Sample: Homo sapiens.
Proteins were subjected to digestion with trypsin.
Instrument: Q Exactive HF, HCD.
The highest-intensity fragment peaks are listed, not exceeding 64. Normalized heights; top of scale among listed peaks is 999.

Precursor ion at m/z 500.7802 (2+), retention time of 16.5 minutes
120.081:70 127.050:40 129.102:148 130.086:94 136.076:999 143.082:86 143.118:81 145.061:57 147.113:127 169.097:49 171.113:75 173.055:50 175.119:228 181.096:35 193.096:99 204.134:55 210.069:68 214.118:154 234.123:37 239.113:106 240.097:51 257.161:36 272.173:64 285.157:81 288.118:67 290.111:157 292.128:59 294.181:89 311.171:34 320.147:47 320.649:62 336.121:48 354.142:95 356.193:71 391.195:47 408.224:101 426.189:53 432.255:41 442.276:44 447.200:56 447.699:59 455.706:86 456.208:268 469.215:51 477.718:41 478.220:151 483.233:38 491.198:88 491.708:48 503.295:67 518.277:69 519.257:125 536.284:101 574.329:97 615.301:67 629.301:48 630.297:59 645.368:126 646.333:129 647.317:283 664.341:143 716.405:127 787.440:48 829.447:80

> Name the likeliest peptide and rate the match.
{"AAAAAAAAAVSR": "very high, 99%"}

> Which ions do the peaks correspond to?
y(1) 175.119, y(4) 432.255, y(5) 503.295, y(6) 574.329, y(7) 645.368, y(8) 716.405, y(9) 787.440, b(2) 143.082, b(3) 214.118, b(4) 285.157, b(5) 356.193, a(4) 257.161